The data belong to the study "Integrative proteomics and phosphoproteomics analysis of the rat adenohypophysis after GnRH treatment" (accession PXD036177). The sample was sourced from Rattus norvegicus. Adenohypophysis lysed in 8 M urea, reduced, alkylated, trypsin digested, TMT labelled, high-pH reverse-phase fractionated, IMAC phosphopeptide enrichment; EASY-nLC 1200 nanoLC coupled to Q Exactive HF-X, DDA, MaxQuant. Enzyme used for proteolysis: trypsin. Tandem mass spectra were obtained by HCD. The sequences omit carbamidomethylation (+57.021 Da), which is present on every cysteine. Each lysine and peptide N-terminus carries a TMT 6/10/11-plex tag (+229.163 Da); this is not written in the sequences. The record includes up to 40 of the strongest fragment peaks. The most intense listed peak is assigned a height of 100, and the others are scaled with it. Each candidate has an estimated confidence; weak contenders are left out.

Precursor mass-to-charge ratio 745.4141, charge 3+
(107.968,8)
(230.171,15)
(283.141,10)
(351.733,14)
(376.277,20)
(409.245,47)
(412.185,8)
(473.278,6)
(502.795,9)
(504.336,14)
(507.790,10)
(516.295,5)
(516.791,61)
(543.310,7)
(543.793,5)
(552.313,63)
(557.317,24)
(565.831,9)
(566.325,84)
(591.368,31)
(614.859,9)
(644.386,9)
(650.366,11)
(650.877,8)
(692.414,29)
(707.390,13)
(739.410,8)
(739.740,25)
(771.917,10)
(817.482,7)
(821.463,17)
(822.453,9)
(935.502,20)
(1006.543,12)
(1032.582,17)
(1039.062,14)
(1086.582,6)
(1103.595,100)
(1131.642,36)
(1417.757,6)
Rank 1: KDDQSVPANETSQK
Match confidence: almost certain
Mods: only the fixed ones; Elemental formula: C86[13C]12H163N22[15N]3O33; Calculated monoisotopic mass: 2233.2159 Da; Mass error: +2.1 ppm; Matched intensity: 82%; Bond coverage: 12 of 13; Organism: Rattus norvegicus; Observed mass: 2233.220 Da
Peak annotations:
  1103.595 y8
  566.325 b6²⁺
  516.791 b5²⁺
  409.245 b3²⁺
  1131.642 b6
  591.368 y3
  692.414 y4
  739.740 prec-NH3³⁺
  557.317 b6-H2O²⁺
  376.277 y1
  935.502 y6
  1032.582 b5
  821.463 y5
  230.171 tag ion
  351.733 b2²⁺
  504.336 y2
  707.390 b9²⁺
  1006.543 y7
  650.366 b8²⁺
  771.917 b10²⁺
  507.790 b5-H2O²⁺
  283.141 PAN internal
  614.859 b7²⁺
  412.185 PANE internal
  739.410 prec-H2O³⁺
  817.482 b3
  473.278 b4²⁺
  1417.757 y11
  543.793 y8-NH3²⁺